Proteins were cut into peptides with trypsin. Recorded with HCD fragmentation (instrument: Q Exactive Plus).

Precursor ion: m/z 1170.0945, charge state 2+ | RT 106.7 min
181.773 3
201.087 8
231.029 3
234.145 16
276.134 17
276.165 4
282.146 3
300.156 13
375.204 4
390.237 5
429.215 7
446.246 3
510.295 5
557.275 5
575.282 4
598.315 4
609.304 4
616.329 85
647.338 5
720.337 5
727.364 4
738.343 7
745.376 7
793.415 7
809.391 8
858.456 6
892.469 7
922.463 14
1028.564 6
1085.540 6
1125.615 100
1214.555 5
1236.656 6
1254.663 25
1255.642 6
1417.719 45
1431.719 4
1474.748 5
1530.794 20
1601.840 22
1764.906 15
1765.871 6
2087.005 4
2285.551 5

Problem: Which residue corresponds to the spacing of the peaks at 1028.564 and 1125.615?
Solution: The two peaks differ by 97.051; this matches proline (P), residue mass 97.053.

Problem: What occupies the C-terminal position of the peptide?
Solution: Lysine, K.

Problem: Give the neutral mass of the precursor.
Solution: 2338.174 Da, the result of (m/z minus 1.00728) times 2.

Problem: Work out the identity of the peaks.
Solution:
mz,ion
201.087,b2
234.145,y2
276.134,internal-FQ
282.146,b3-H2O
300.156,b3
375.204,internal-VFQ
390.237,y4
429.215,b4-H2O
510.295,internal-PGLLE
557.275,b5-H2O
575.282,b5
598.315,y6-H2O
616.329,y6
720.337,b6-H2O
727.364,y7-H2O
738.343,b6
745.376,y7
809.391,b7
858.456,y8
922.463,b8
1028.564,y10
1085.540,b9
1125.615,y11
1236.656,y12-H2O
1254.663,y12
1417.719,y13
1530.794,y14
1601.840,y15
1764.906,y16

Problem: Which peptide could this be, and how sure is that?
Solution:
1. EAVFQYALYEPGLLEPEGVSK (99%)

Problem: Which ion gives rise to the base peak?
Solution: At m/z 1125.615 the ion is y11, which denotes the last 11 residues (PGLLEPEGVSK), charge 1+.

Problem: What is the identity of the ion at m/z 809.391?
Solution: The identity of the m/z 809.391 peak is b7: the first 7 residues (EAVFQYA), charge 1+.

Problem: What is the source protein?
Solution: Pyridoxal phosphate phosphatase YigL (yigL, P27848), residues 126 to 146.

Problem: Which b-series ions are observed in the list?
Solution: b2, b3, b5, b6, b7, b8 and b9.